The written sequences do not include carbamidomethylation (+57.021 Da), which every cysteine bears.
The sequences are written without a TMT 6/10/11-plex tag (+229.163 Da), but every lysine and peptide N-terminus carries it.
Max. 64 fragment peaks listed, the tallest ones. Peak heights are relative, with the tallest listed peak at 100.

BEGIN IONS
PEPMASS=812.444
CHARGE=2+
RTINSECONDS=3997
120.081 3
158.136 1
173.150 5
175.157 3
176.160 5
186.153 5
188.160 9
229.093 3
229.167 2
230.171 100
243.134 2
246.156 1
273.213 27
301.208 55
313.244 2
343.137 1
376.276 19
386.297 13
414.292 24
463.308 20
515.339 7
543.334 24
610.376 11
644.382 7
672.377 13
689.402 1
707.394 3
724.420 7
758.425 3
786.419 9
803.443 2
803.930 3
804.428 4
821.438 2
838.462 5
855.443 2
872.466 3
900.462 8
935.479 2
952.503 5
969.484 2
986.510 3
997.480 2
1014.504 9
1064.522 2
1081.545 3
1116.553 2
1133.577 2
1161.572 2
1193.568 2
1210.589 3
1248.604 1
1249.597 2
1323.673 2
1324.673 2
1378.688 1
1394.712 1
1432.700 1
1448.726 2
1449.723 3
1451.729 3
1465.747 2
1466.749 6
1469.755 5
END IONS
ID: AIEENNNFSK [0.50]; alternatively ALEENNNFSK [0.50]
Observed mass: 1622.873 Da
Assigned peaks, taking the likeliest candidate:
- 120.08: imm(F)
- 229.09: int NN
- 230.17: intact tag
- 243.13: int IE
- 273.21: a1
- 301.21: b1
- 343.14: int NNN
- 376.28: y1
- 386.30: a2
- 414.29: b2
- 463.31: y2
- 515.34: a3
- 543.33: b3
- 610.38: y3
- 644.38: a4
- 672.38: b4
- 707.39: y4-NH3
- 724.42: y4
- 758.43: a5
- 786.42: b5
- 803.44: parent-H2O^2+
- 803.93: parent-NH3^2+
- 804.43: parent-NH3^2+ isotope
- 821.44: y5-NH3
- 838.46: y5
- 872.47: a6
- 900.46: b6
- 935.48: y6-NH3
- 952.50: y6
- 986.51: a7
- 997.48: b7-NH3
- 1014.50: b7
- 1064.52: y7-NH3
- 1081.55: y7
- 1133.58: a8
- 1161.57: b8
- 1193.57: y8-NH3
- 1210.59: y8
- 1248.60: b9
- 1249.60: b9 isotope
- 1323.67: y9
- 1324.67: y9 isotope

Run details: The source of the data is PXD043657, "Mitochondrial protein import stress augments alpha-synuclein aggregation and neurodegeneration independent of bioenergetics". The origin of the sample is Mus musculus. Experimental condition: material: spinal cord, Triton X-100 insoluble fraction; extract: 0.5% Triton X-100 insoluble fraction. The sample was digested using trypsin. The instrument was Orbitrap Fusion Lumos.